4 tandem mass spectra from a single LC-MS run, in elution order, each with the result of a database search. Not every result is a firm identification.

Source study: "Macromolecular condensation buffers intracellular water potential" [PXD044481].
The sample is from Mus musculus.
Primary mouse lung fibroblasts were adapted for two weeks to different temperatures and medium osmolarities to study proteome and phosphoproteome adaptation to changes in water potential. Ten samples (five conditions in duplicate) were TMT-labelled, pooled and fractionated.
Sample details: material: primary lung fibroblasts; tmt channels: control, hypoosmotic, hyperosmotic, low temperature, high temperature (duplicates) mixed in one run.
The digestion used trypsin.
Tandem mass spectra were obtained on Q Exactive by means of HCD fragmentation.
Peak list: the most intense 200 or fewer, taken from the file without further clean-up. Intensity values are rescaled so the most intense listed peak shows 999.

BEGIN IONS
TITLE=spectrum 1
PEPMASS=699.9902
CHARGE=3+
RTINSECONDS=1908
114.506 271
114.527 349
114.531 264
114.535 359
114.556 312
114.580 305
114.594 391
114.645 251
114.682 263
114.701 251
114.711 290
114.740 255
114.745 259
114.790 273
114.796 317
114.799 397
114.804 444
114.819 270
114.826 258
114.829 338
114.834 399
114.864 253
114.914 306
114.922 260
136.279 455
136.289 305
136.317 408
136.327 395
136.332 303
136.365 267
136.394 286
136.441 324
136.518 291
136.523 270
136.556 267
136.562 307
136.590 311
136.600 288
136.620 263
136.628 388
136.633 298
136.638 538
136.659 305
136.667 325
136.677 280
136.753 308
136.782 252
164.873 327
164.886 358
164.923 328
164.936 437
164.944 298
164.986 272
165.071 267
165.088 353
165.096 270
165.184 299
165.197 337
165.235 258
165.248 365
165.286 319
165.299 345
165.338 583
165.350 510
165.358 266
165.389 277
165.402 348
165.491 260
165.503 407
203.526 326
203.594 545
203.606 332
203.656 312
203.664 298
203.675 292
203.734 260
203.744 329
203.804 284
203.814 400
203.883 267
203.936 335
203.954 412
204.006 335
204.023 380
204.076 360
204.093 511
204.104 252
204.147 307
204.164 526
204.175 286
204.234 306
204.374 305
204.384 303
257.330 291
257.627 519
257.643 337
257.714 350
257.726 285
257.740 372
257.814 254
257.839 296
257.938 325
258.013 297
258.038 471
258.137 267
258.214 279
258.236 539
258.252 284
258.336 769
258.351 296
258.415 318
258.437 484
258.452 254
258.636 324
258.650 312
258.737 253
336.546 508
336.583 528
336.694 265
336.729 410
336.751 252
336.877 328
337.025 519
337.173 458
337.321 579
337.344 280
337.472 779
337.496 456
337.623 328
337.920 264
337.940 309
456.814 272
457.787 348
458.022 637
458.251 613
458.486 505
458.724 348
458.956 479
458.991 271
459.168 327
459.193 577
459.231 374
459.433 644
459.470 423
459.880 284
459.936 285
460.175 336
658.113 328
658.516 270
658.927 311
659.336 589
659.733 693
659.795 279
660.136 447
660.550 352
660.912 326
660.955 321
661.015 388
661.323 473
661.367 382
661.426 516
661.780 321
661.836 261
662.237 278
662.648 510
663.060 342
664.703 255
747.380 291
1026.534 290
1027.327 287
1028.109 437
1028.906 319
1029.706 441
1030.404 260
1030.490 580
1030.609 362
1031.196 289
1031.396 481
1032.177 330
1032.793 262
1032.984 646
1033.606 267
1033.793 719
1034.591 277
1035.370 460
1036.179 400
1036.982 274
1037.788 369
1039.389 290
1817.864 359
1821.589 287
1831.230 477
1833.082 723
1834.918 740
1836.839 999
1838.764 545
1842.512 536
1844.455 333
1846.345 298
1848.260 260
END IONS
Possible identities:
#1 [TMT6plex]-SSQASGM[Oxidation]SEQASATC[Carbamidomethyl]PPR isolated at M+1, 55%
Ions assigned:
m/z 136.590: y(2)^2
m/z 747.380: b(6)

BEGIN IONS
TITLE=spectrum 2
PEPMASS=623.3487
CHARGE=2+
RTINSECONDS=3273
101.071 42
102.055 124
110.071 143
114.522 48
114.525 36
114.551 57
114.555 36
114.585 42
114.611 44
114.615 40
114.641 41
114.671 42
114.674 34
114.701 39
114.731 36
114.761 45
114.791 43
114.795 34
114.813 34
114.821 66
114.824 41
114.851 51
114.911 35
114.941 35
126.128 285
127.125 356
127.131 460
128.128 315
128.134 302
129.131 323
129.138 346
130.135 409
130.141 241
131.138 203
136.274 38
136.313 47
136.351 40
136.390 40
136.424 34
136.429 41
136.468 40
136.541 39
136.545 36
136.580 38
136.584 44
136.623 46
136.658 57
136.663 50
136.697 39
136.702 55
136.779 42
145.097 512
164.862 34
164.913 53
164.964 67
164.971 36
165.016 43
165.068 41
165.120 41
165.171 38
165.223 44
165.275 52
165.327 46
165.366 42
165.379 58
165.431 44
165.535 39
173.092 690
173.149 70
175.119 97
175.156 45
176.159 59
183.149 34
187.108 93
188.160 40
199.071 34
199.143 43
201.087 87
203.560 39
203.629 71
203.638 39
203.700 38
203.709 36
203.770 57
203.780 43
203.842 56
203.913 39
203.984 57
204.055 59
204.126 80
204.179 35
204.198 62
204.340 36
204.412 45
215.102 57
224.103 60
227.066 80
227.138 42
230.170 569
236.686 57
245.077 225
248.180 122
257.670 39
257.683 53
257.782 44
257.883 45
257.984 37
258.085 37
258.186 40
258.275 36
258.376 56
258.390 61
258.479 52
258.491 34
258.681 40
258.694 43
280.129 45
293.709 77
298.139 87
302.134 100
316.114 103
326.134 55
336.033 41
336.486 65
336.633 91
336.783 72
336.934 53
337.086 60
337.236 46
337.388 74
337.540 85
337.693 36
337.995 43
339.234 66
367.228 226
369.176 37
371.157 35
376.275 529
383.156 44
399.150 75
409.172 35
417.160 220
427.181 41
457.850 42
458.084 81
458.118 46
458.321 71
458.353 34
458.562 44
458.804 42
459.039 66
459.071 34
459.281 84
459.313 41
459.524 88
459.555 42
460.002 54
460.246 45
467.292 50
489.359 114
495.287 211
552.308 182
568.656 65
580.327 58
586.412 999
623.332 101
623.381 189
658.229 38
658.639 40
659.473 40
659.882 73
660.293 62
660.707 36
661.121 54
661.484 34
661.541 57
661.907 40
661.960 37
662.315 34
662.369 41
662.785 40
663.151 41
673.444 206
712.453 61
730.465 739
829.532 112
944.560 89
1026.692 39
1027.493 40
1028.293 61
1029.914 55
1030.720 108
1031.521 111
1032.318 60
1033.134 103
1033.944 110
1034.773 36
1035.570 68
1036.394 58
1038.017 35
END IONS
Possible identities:
#1 TAEDVGSPLK[TMT6plex], 99%
Ions assigned:
m/z 102.055: imm(E)
m/z 126.128: reporter
m/z 127.125: reporter
m/z 127.131: reporter
m/z 128.128: reporter
m/z 128.134: reporter
m/z 129.131: reporter
m/z 129.138: reporter
m/z 130.135: reporter
m/z 130.141: reporter
m/z 131.138: reporter
m/z 145.097: a(2)
m/z 173.092: b(2)
m/z 230.170: whole tag
m/z 302.134: b(3)
m/z 316.114: int AED
m/z 376.275: y(1)
m/z 399.150: b(4)-H2O
m/z 417.160: b(4)
m/z 489.359: y(2)
m/z 586.412: y(3)
m/z 673.444: y(4)
m/z 712.453: y(5)-H2O
m/z 730.465: y(5)
m/z 829.532: y(6)
m/z 944.560: y(7)

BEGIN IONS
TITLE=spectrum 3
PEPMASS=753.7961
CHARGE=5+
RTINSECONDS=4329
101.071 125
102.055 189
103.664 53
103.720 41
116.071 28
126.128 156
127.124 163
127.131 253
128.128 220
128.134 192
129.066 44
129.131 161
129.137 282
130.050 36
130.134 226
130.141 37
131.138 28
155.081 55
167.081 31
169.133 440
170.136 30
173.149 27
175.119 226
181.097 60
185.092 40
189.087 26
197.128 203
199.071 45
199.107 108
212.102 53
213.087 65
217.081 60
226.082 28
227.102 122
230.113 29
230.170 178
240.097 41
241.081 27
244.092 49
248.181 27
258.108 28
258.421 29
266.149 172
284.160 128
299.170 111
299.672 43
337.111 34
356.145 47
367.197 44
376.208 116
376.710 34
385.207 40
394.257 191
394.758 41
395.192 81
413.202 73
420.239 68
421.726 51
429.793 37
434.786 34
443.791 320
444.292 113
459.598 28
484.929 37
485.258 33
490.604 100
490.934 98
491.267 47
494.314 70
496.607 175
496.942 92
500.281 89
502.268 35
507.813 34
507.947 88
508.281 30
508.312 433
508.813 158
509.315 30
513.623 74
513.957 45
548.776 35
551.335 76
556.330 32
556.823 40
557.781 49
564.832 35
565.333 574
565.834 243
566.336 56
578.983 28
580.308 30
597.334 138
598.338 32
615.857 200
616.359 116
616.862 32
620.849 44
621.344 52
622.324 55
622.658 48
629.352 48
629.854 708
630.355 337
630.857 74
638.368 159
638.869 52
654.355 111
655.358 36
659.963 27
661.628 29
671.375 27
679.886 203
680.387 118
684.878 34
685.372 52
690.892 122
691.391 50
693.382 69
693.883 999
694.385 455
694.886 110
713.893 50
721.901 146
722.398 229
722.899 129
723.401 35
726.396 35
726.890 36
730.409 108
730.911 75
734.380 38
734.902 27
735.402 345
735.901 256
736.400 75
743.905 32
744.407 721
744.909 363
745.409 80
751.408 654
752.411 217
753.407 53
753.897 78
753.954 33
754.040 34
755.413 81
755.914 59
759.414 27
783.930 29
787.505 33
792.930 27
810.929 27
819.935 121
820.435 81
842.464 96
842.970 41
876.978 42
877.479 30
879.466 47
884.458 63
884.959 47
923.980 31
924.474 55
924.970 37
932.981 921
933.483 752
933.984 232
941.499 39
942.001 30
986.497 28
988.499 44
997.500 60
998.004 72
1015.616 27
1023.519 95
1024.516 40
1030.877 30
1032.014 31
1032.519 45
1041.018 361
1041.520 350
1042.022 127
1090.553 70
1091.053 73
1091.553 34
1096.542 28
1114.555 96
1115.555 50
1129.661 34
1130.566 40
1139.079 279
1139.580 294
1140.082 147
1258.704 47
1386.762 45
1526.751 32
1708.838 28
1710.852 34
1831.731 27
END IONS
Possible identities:
#1 [TMT6plex]-AK[TMT6plex]EVENEQTPVSEPEEEK[TMT6plex]GSQPGPPVER isolated at M+1, 99%
Ions assigned:
m/z 101.071: imm(Q)
m/z 102.055: imm(E)
m/z 126.128: reporter
m/z 127.124: reporter
m/z 127.131: reporter
m/z 128.128: reporter
m/z 128.134: reporter
m/z 129.131: reporter
m/z 129.137: reporter
m/z 130.134: reporter
m/z 130.141: reporter
m/z 131.138: reporter
m/z 155.081: int PG
m/z 169.133: int PV-CO
m/z 170.136: int PV-CO+i
m/z 175.119: y(1)
m/z 181.097: int TP-H2O
m/z 189.087: int SE-CO
m/z 197.128: int PV
m/z 199.071: int SE-H2O
m/z 199.107: int TP
m/z 212.102: int QT-H2O
m/z 217.081: int SE
m/z 226.082: int EN-H2O
m/z 227.102: int EP
m/z 230.113: int QT
m/z 230.170: whole tag
m/z 240.097: int EQ-H2O
m/z 244.092: int EN
m/z 258.108: int EQ
m/z 266.149: int PVS-H2O
m/z 284.160: int PVS
m/z 299.170: y(5)^2
m/z 299.672: y(5)^2+i
m/z 356.145: int EPE
m/z 376.208: y(7)^2
m/z 376.710: y(7)^2+i
m/z 385.207: int TPVS
m/z 394.257: b(3)^2
m/z 394.758: b(3)^2+i
m/z 413.202: int PVSE
m/z 434.786: b(4)-H2O^2
m/z 443.791: b(4)^2
m/z 444.292: b(4)^2+i
m/z 500.281: y(4)
m/z 508.312: b(5)^2
m/z 508.813: b(5)^2+i
m/z 509.315: b(5)^2+2i
m/z 556.330: b(6)-H2O^2
m/z 556.823: b(6)-NH3^2
m/z 565.333: b(6)^2
m/z 565.834: b(6)^2+i
m/z 566.336: b(6)^2+2i
m/z 580.308: y(5)-NH3
m/z 597.334: y(5)
m/z 598.338: y(5)+i
m/z 620.849: b(7)-H2O^2
m/z 621.344: b(7)-NH3^2
m/z 622.324: y(15)^3
m/z 622.658: y(15)^3+i
m/z 629.854: b(7)^2
m/z 630.355: b(7)^2+i
m/z 630.857: b(7)^2+2i
m/z 654.355: y(6)
m/z 655.358: y(6)+i
m/z 684.878: b(8)-H2O^2
m/z 685.372: b(8)-NH3^2
m/z 690.892: y(11)^2
m/z 691.391: y(11)^2+i
m/z 693.883: b(8)^2
m/z 694.385: b(8)^2+i
m/z 694.886: b(8)^2+2i
m/z 734.380: y(7)-NH3
m/z 735.402: b(9)-H2O^2
m/z 735.901: b(9)-H2O^2+i
m/z 736.400: b(9)-H2O^2+2i
m/z 744.407: b(9)^2
m/z 744.909: b(9)^2+i
m/z 745.409: b(9)^2+2i
m/z 751.408: y(7)
m/z 752.411: y(7)+i
m/z 753.407: y(7)+2i
m/z 755.413: y(12)^2
m/z 755.914: y(12)^2+i
m/z 783.930: b(10)-H2O^2
m/z 787.505: b(3)
m/z 792.930: b(10)^2
m/z 810.929: y(13)-H2O^2
m/z 819.935: y(13)^2
m/z 820.435: y(13)^2+i
m/z 842.464: b(11)^2
m/z 842.970: b(11)^2+i
m/z 876.978: b(12)-H2O^2
m/z 877.479: b(12)-H2O^2+i
m/z 879.466: y(8)
m/z 884.458: y(14)^2
m/z 884.959: y(14)^2+i
m/z 923.980: y(15)-H2O^2
m/z 924.474: y(15)-NH3^2
m/z 924.970: y(15)-NH3^2+i
m/z 932.981: y(15)^2
m/z 933.483: y(15)^2+i
m/z 933.984: y(15)^2+2i
m/z 941.499: b(13)-H2O^2
m/z 942.001: b(13)-H2O^2+i
m/z 988.499: y(16)-H2O^2
m/z 997.500: y(16)^2
m/z 998.004: y(16)^2+i
m/z 1015.616: b(5)
m/z 1023.519: y(10)
m/z 1024.516: y(10)+i
m/z 1032.014: y(17)-H2O^2
m/z 1032.519: y(17)-H2O^2+i
m/z 1041.018: y(17)^2
m/z 1041.520: y(17)^2+i
m/z 1042.022: y(17)^2+2i
m/z 1090.553: y(18)^2
m/z 1091.053: y(18)^2+i
m/z 1091.553: y(18)^2+2i
m/z 1129.661: b(6)
m/z 1130.566: y(19)-NH3^2
m/z 1139.079: y(19)^2
m/z 1139.580: y(19)^2+i
m/z 1140.082: y(19)^2+2i
m/z 1258.704: b(7)
m/z 1386.762: b(8)

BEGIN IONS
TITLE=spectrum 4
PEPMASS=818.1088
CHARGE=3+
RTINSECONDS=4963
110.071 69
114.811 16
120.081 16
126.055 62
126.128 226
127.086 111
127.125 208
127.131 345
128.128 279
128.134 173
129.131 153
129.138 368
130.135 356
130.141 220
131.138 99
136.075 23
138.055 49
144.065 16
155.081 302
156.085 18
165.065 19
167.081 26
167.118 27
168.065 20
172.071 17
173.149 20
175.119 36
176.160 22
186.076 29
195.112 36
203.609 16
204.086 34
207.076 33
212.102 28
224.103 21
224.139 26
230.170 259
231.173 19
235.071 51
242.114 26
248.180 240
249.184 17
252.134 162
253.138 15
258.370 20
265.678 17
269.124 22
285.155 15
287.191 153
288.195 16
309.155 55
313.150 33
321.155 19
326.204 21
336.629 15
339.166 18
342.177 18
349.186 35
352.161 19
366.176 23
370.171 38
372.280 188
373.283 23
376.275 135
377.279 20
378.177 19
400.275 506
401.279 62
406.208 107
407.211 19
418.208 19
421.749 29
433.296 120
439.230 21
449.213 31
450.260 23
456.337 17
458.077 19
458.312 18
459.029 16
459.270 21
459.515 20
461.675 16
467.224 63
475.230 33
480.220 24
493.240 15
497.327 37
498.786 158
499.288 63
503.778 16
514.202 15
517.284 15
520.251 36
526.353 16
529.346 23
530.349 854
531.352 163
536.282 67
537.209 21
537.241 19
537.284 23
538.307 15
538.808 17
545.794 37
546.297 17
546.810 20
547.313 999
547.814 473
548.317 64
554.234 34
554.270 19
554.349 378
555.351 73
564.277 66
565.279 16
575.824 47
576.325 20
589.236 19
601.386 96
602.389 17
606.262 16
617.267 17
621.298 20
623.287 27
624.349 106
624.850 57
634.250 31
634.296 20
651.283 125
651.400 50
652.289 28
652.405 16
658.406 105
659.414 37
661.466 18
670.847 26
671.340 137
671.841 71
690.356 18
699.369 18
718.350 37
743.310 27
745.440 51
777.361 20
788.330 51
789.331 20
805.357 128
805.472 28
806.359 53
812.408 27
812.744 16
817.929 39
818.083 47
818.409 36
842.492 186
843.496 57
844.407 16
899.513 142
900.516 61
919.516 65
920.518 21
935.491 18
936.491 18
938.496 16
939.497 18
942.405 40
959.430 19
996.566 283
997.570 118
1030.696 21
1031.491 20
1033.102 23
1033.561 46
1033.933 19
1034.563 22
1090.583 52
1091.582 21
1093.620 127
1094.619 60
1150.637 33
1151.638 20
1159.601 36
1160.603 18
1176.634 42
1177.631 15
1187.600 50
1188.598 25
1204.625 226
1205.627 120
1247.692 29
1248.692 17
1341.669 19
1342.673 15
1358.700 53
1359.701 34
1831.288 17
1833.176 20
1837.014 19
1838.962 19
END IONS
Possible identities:
#1 [TMT6plex]-GLPGPPGNNGNPGPPGPSGAPGK[TMT6plex] isolated at M+1, 99%
Ions assigned:
m/z 126.128: reporter
m/z 127.086: int PG-CO
m/z 127.125: reporter
m/z 127.131: reporter
m/z 128.128: reporter
m/z 128.134: reporter
m/z 129.131: reporter
m/z 129.138: reporter
m/z 130.135: reporter
m/z 130.141: reporter
m/z 131.138: reporter
m/z 155.081: int PG
m/z 156.085: int PG+i
m/z 167.118: int PP-CO
m/z 172.071: int GN
m/z 195.112: int PP
m/z 212.102: int NP
m/z 224.103: int GPS-H2O
m/z 230.170: whole tag
m/z 231.173: whole tag+i
m/z 242.114: int GPS
m/z 252.134: int PGP
m/z 253.138: int PGP+i
m/z 265.678: y(3)^2
m/z 269.124: int PGN
m/z 287.191: b(1)
m/z 288.195: b(1)+i
m/z 309.155: int GPPG
m/z 313.150: int PSGA
m/z 339.166: int PGPS
m/z 349.186: int PGPP
m/z 366.176: int PPGN
m/z 372.280: a(2)
m/z 373.283: a(2)+i
m/z 376.275: y(1)
m/z 377.279: y(1)+i
m/z 400.275: b(2)
m/z 401.279: b(2)+i
m/z 406.208: int PGPPG
m/z 407.211: int PGPPG+i
m/z 421.749: y(7)^2
m/z 433.296: y(2)
m/z 450.260: y(8)^2
m/z 467.224: int PGPSGA
m/z 480.220: int PPGNN
m/z 493.240: int PPGPSG
m/z 497.327: b(3)
m/z 498.786: y(9)^2
m/z 499.288: y(9)^2+i
m/z 520.251: int PGPPGN
m/z 526.353: a(4)
m/z 530.349: y(3)
m/z 531.352: y(3)+i
m/z 537.241: int PPGNNG
m/z 538.307: y(10)-H2O^2
m/z 538.808: y(10)-H2O^2+i
m/z 547.313: y(10)^2
m/z 547.814: y(10)^2+i
m/z 548.317: y(10)^2+2i
m/z 554.234: int PGNNGN
m/z 554.349: b(4)
m/z 555.351: b(4)+i
m/z 575.824: y(11)^2
m/z 576.325: y(11)^2+i
m/z 601.386: y(4)
m/z 602.389: y(4)+i
m/z 624.349: y(12)^2
m/z 624.850: y(12)^2+i
m/z 651.400: b(5)
m/z 652.405: b(5)+i
m/z 658.406: y(5)
m/z 659.414: y(5)+i
m/z 745.440: y(6)
m/z 805.472: b(7)
m/z 842.492: y(7)
m/z 843.496: y(7)+i
m/z 899.513: y(8)
m/z 900.516: y(8)+i
m/z 919.516: b(8)
m/z 920.518: b(8)+i
m/z 996.566: y(9)
m/z 997.570: y(9)+i
m/z 1033.561: b(9)
m/z 1034.563: b(9)+i
m/z 1090.583: b(10)
m/z 1091.582: b(10)+i
m/z 1093.620: y(10)
m/z 1094.619: y(10)+i
m/z 1150.637: y(11)
m/z 1151.638: y(11)+i
m/z 1176.634: a(11)
m/z 1177.631: a(11)+i
m/z 1187.600: b(11)-NH3
m/z 1188.598: b(11)-NH3+i
m/z 1204.625: b(11)
m/z 1205.627: b(11)+i
m/z 1247.692: y(12)
m/z 1248.692: y(12)+i
m/z 1341.669: b(13)-NH3
m/z 1342.673: b(13)-NH3+i
m/z 1358.700: b(13)
m/z 1359.701: b(13)+i